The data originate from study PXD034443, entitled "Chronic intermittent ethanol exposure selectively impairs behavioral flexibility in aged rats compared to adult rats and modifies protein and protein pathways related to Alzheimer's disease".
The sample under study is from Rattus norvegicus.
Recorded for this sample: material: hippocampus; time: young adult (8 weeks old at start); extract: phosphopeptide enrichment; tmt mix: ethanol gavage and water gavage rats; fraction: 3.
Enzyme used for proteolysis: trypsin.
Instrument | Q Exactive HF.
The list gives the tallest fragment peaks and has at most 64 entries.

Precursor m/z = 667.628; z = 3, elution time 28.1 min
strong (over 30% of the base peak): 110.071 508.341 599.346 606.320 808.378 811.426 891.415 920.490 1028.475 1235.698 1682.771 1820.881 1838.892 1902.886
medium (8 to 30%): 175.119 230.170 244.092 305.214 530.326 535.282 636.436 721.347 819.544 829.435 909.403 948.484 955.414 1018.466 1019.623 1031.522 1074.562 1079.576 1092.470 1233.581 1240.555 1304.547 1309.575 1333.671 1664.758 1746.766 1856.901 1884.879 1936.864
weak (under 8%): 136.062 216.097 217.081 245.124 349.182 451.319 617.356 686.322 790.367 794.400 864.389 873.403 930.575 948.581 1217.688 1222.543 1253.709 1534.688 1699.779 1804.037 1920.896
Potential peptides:
- [+304.2071]-PQS[+79.9663]PDHM[+15.9949]SDASVSSR (99%)
Modifications: a TMTpro tag on the N-terminus, phosphorylation on S3 and oxidation on M7; Matched intensity: 43%; Bonds covered: 10 of 14; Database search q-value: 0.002; From protein: CRACD like (Cracdl, A0A8I6AQQ3); Taxon: Rattus norvegicus
Annotation:
- y1, 175.119
- y3, 349.182
- y5, 535.282
- y6, 606.320
- y7, 721.347
- y8, 808.378
- y9, 955.414
- y10, 1092.470
- y12, 1304.547
- b2, 530.326
- b5, 909.403
- y2-NH3, 245.124
- y8-H2O, 790.367
- y9-CH4SO, 891.415
- y10-CH4SO, 1028.475
- y12-CH4SO, 1240.555
- b3-H3PO4, 599.346
- b5-H3PO4, 811.426
- b6-H3PO4, 948.484
- Imm-H, 110.071
- tag ion, 305.214